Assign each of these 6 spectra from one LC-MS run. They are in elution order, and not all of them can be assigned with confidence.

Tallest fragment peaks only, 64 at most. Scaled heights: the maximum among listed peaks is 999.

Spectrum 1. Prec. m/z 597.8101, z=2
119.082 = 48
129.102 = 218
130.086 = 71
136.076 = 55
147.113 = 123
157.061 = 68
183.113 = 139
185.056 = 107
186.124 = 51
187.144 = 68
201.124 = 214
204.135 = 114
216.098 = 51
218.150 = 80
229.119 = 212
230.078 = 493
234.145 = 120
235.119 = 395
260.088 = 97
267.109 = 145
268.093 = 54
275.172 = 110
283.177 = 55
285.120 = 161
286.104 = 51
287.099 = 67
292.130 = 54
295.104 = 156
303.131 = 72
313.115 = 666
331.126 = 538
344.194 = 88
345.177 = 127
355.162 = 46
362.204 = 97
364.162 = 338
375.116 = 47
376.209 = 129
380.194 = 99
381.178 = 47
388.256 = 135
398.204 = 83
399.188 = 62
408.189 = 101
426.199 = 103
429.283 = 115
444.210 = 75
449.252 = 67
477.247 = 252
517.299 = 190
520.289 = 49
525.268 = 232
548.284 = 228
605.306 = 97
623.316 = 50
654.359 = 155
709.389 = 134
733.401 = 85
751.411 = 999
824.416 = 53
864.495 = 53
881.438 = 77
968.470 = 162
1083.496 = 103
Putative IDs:
1. N(+0.98)NTIPHEIAGK (65%)
2. NN(+0.98)TIPHEIAGK (30%)
Positional isomers that this scan does not fully resolve.
From protein: Small ribosomal subunit protein uS5 (rpsE, Q8RIH3) | Position in protein: 76-86 | Observed mass: 1193.606 Da
Marked peaks for the first candidate: y1 at 147.113 | y2 at 204.135 | y3 at 275.172 | y4 at 388.256 | y5 at 517.299 | y6 at 654.359 | y7 at 751.411 | y7^2+ at 376.209 | y8 at 864.495 | b2 at 230.078 | b3 at 331.126 | b4 at 444.210 | y1-18 at 129.102 | y1-17 at 130.086 | y2-18 at 186.124 | y7-18 at 733.401 | b3-18 at 313.115 | b4-18 at 426.199 | a3 at 303.131 | internal NT at 216.098 | internal PH at 235.119 | internal HE at 267.109 | internal PHE at 364.162 | internal HEI at 380.194 | internal TIPH at 449.252 | internal IPHE at 477.247 | internal PHEIA at 548.284 | internal PHEIAG at 605.306

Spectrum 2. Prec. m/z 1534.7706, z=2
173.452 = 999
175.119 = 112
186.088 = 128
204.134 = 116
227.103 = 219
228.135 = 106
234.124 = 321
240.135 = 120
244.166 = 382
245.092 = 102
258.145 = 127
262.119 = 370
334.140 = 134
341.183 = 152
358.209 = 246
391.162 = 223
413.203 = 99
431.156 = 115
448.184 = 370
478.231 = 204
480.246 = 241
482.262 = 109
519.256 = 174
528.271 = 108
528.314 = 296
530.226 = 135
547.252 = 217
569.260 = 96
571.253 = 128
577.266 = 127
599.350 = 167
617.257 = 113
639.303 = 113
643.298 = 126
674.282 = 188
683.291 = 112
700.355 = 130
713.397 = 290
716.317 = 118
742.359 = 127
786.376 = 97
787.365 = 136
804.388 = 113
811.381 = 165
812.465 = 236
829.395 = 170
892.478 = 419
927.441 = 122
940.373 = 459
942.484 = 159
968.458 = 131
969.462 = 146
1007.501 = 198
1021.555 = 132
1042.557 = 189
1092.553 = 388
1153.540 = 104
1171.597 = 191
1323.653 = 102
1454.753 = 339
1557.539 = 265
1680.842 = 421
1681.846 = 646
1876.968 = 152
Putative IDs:
1. ANLN(+0.98)GYGIASTQPVPEPSVETEVNAGINPK isolated at M+1 (85%)
2. anything else (15%)
Chemical formula: C133H211N35O48 | Calculated mass: 3066.5146 Da | From protein: Fusobacterium outer membrane protein family (HMPREF0397_1154, D5RD69) | Position in protein: 26-55 | Observed mass: 3067.527 Da (M+1 peak) | Order taken from the database: A1-N2, L3-I8, A9-Q12, P13-V14, P15-E16, P17-V19, T21-E22, G26-I27, P29-K30
Marked peaks: y2 at 244.166 | y3 at 358.209 | y5 at 528.314 | y6 at 599.350 | y7 at 713.397 | y8 at 812.465 | y10 at 1042.557 | y11 at 1171.597 | y14 at 1454.753 | y16 at 1680.842 | y18 at 1876.968 | b2 at 186.088 | b8 at 804.388 | y3-17 at 341.183 | b6-17 at 617.257 | b7-17 at 674.282 | b8-18 at 786.376 | b8-17 at 787.365 | internal EPSV at 413.203 | internal PEPSVE at 639.303 | internal PSVETE at 643.298 | y16 M+1 at 1681.846

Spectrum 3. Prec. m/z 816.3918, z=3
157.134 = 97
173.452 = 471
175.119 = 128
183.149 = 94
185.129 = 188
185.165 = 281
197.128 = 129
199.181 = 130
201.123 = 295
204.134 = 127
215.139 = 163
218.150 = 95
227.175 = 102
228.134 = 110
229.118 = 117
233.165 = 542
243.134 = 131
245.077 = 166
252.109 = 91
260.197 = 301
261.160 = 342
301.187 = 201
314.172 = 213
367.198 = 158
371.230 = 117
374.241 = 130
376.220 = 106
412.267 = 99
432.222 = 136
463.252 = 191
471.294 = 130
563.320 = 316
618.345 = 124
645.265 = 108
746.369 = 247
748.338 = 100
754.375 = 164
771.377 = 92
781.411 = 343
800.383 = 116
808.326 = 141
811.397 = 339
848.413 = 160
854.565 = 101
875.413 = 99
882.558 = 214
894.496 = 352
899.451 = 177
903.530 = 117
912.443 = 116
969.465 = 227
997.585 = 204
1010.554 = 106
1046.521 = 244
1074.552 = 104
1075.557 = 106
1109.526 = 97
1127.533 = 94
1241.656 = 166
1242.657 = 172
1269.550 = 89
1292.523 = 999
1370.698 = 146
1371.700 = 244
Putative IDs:
1. DLNN(+0.98)KVDVFIC(+57.02)GTGTGGSFSGTAK isolated at M+1 (50%)
2. DLN(+0.98)NKVDVFIC(+57.02)GTGTGGSFSGTAK isolated at M+1 (40%)
From protein: cysteine synthase (cysK, D5RBE8) | Position in protein: 163-186 | Observed mass: 2446.154 Da (M+1 peak)
Marked peaks for the first candidate: y2 at 218.150 | y4 at 376.220 | y5 at 463.252 | y8 at 754.375 | y9 at 811.397 | y10 at 912.443 | y11 at 969.465 | y13 at 1127.533 | y22^2+ at 1109.526 | b2 at 229.118 | b7 at 800.383 | b8 at 899.451 | b9 at 1046.521 | b17^2+ at 875.413 | y3-18 at 301.187 | y14-18 at 1269.550 | a2 at 201.123 | internal VDV at 314.172

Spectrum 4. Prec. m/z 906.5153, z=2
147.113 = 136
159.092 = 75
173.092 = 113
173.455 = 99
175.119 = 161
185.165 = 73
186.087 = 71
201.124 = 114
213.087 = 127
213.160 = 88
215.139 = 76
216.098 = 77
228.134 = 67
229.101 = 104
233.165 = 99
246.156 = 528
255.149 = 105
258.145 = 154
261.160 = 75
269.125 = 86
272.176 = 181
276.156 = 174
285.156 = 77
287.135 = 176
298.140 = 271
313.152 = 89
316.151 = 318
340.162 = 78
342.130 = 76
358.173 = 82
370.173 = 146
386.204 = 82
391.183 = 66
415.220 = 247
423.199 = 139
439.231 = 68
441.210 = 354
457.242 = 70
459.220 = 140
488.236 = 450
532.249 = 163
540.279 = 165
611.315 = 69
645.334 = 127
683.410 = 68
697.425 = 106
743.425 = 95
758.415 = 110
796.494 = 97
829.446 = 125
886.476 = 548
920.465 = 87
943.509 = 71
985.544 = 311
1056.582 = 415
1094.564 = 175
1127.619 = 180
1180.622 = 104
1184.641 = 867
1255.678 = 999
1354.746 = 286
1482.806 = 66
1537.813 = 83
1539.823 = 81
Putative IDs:
1. DSIVIVNKLDLIPDEK isolated at M+1 (99%)
Chemical formula: C81H139N19O27 | Calculated mass: 1810.0088 Da | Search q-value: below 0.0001 | From protein: Ribosome biogenesis GTPase YqeH (yqeH, D5RCM8) | Position in protein: 96-111 | Observed mass: 1811.016 Da (M+1 peak) | Order taken from the database: D1-I3, I5-I12
Marked peaks: y1 at 147.113 | y2 at 276.156 | y3 at 391.183 | y4 at 488.236 | b3 at 316.151 | b4 at 415.220 | y2-18 at 258.145 | b3-18 at 298.140 | internal PDE at 342.130

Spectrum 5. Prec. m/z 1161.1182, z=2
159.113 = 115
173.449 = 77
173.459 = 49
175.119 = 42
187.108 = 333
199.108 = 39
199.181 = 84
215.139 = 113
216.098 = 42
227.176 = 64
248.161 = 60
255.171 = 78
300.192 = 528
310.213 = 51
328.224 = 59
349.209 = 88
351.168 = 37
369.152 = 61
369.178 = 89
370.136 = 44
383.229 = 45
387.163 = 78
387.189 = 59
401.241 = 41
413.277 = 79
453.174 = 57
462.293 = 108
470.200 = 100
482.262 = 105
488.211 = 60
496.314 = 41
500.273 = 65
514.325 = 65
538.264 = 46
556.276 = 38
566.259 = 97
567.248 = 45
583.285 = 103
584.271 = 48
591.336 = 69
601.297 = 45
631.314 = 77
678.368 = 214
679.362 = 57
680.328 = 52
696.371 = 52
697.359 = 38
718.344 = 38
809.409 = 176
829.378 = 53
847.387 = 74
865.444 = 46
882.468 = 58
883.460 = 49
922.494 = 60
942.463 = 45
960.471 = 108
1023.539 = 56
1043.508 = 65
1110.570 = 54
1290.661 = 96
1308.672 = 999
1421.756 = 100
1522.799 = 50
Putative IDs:
1. SVIITGNNTIPTSTIMSELTTK (99%)
Chemical formula: C99H173N25O36S | Calculated mass: 2320.2196 Da | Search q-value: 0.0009 | From protein: Outer membrane protein, OMP85 family (HMPREF0397_1768, D5REY3) | Position in protein: 200-221 | Observed mass: 2320.222 Da | Order taken from the database: S1-V2, G6-N8, P11-T12, T21-K22
Marked peaks: y2 at 248.161 | y3 at 349.209 | y4 at 462.293 | y5 at 591.336 | y6 at 678.368 | y7 at 809.409 | y8 at 922.494 | y9 at 1023.539 | y10 at 1110.570 | y12 at 1308.672 | y13 at 1421.756 | y14 at 1522.799 | b2 at 187.108 | b3 at 300.192 | b4 at 413.277 | b5 at 514.325 | y12-18 at 1290.661 | b5-18 at 496.314 | b9-18 at 882.468 | b9-17 at 883.460 | a2 at 159.113 | internal PT at 199.108 | internal II-28 at 199.181 | internal IT at 215.139 | internal NT at 216.098 | internal II at 227.176 | internal IIT-18 at 310.213 | internal IIT at 328.224 | internal TGNN at 387.163 | internal PTST at 387.189 | internal PTSTI at 500.273 | internal PTSTIM at 631.314

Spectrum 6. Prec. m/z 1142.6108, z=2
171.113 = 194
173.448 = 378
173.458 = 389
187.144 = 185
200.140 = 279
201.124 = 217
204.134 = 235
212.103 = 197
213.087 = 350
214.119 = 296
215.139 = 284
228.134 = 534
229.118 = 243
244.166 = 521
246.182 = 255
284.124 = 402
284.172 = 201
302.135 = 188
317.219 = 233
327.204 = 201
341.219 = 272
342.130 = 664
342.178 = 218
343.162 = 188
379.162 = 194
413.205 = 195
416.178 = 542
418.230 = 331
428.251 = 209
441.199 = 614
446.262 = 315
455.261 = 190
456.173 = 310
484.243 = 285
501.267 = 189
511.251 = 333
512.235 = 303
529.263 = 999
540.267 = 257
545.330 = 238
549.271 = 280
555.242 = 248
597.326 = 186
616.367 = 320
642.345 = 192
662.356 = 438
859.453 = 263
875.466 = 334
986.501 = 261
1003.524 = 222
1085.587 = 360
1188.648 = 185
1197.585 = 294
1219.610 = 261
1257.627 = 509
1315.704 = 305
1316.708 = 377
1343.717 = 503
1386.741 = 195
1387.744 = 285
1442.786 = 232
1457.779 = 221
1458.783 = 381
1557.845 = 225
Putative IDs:
1. DSVNLIAQVGSINLNEAVELGK isolated at M+1 (85%)
2. DSVNLIAQ(+0.98)VGSINLNEAVELGK (10%)
Deamidation and a 13C precursor both add about 1 Da.
Chemical formula: C98H167N27O35 | Calculated mass: 2282.2118 Da | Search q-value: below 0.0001 | From protein: N-acetylneuraminate lyase (nanA, Q8RDN6) | Position in protein: 69-90 | Observed mass: 2283.207 Da (M+1 peak) | Order taken from the database: D1-V3, A7-Q8, G10-L14, N15-E16, G21-K22
Marked peaks for the first candidate: y2 at 204.134 | y3 at 317.219 | y4 at 446.262 | y5 at 545.330 | y6 at 616.367 | y8 at 859.453 | y13 at 1343.717 | y14 at 1442.786 | b3 at 302.135 | b4 at 416.178 | b5 at 529.263 | b6 at 642.345 | y4-18 at 428.251 | b3-18 at 284.124 | b5-18 at 511.251 | b5-17 at 512.235 | a5 at 501.267 | internal VNL at 327.204 | internal NLI at 341.219 | internal NLN at 342.178 | internal INLN at 455.261

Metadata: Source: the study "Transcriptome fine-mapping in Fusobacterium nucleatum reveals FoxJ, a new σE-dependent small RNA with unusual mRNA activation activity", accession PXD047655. The sample was sourced from Fusobacterium nucleatum subsp. nucleatum ATCC 23726. Experimental condition: strain: ATCC 23726; material: cells; genome: NZ_CP028109.1. The sample was digested using trypsin. MS/MS on Orbitrap Fusion, fragmentation by HCD.